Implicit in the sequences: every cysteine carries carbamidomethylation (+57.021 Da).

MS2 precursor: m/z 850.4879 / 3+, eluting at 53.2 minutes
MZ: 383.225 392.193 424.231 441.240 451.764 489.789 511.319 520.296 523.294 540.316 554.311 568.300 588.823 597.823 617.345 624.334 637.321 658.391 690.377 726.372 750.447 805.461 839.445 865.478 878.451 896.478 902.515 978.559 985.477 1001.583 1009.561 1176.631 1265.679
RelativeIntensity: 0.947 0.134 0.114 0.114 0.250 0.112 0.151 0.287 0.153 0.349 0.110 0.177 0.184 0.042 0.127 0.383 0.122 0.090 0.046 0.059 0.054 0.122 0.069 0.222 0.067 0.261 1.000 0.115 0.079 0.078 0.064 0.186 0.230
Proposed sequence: QALQVPLDLESALGLVPFFKPPGL
Certainty: 0.99
Other possibilities: -
Mods: none
Precursor mass error: +4.5 ppm
Explained intensity: 67%
Bonds covered: 12 of 23
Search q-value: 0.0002
Stretches of unproven order: Q1-Q4, P6-L7, E10-A12, L13-L15, P21-L24
Interpreted peaks: y4 383.23; y5 511.32; y6 658.39; y7 805.46; y8 902.52; y8²⁺ 451.76; y9 1001.58; b4 441.24; b5 540.32; b7 750.45; b8 865.48; b9 978.56; b12 1265.68; b5-NH3 523.29; b11-H2O 1176.63; internal PLDLE 568.30; internal PFFKP 617.35

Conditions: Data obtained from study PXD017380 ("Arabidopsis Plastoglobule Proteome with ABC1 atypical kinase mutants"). The analysed material came from Arabidopsis thaliana. Sample details: strain: Col-0; time: 2.5 weeks growth; medium: soil, 16 hour photoperiod. The protein sample was treated with trypsin for digestion. Spectra from Q Exactive.